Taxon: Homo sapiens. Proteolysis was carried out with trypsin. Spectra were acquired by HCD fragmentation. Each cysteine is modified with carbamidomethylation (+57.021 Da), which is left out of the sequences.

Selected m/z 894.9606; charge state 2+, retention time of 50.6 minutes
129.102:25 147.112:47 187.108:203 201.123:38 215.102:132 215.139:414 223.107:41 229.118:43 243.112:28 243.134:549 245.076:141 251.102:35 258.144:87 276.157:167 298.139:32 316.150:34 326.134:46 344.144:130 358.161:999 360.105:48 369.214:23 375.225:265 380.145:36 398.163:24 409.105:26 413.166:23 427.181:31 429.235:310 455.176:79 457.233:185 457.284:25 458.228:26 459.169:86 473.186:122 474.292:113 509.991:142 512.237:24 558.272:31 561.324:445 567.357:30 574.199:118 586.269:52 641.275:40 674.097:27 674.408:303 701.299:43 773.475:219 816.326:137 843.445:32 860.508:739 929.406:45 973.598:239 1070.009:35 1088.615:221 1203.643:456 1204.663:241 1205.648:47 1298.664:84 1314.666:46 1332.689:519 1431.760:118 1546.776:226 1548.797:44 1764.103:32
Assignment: LEDVEDDISVISVVEK (99%)
PTMs: none | Chemical formula: C77H129N17O31 | Theoretical neutral mass: 1787.9040 Da | Precursor mass error: +1.5 ppm | Cleavages seen: 14 of 15 | Source protein: PR domain zinc finger protein 1 (PRDM1, O75626) | Protein positions: 742-757 | Neutral mass: 1787.907 Da | Order taken from the database: L1-E2
Fragment assignments: 147.112 y1 +K, 276.157 y2 +E, 375.225 y3 +V, 474.292 y4 +V, 561.324 y5 +S, 674.408 y6 +I, 773.475 y7 +V, 860.508 y8 +S, 973.598 y9 +I, 1088.615 y10 +D, 1203.643 y11 +D, 1332.689 y12 +E, 1431.760 y13 +V, 1546.776 y14 +D, 243.134 b2 +LE, 358.161 b3 +D, 457.233 b4 +V, 586.269 b5 +E, 701.299 b6 +D, 816.326 b7 +D, 929.406 b8 +I, 129.102 y1-H2O, 258.144 y2-H2O, 1314.666 y12-H2O, 215.139 a2, 429.235 a4, 187.108 int. SV, 201.123 int. IS, 215.102 int. DV, 229.118 int. VE, 245.076 int. ED, 298.139 int. DIS-H2O, 316.150 int. DIS, 326.134 int. EDV-H2O, 344.144 int. EDV, 360.105 int. EDD, 459.169 int. DVED, 473.186 int. EDVE